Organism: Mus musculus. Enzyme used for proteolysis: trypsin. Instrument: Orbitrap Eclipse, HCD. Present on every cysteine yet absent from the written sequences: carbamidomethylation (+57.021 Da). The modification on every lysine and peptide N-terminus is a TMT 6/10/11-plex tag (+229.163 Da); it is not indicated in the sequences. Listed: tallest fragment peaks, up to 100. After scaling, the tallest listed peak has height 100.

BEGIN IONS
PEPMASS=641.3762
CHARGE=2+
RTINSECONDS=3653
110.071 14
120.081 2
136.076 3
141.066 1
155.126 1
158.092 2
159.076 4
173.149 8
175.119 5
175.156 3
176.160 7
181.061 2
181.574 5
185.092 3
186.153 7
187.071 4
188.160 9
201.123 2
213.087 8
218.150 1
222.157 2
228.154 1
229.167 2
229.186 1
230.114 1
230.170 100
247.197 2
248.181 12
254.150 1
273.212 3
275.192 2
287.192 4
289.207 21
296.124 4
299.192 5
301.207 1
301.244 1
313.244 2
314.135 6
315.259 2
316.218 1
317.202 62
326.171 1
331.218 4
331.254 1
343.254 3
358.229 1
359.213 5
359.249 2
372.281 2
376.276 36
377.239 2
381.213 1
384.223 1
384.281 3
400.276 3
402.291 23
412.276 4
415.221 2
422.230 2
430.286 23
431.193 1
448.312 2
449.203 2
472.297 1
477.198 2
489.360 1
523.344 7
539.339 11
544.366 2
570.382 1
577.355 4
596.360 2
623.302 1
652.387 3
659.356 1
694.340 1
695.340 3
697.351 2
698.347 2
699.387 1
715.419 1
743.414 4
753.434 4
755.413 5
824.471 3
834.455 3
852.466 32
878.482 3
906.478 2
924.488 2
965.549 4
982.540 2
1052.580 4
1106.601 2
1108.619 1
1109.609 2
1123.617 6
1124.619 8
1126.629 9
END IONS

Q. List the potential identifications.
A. {"SLPDTYK": "95%"}

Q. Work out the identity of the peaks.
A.
ion	m/z
imm Y	136.076
tag ion	230.170
a1	289.207
PDT-H2O internal	296.124
PDT internal	314.135
b1	317.202
LPD internal	326.171
y1-NH3	359.249
y1	376.276
a2	402.291
b2-H2O	412.276
b2	430.286
PDTY internal	477.198
y2	539.339
a5	715.419
b5	743.414
y4	755.413
y5-H2O	834.455
y5	852.466
a6	878.482
b6	906.478
y6	965.549

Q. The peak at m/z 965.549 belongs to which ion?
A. m/z 965.549 is labelled y6, which refers to the last 6 residues (LPDTYK), charge 1+.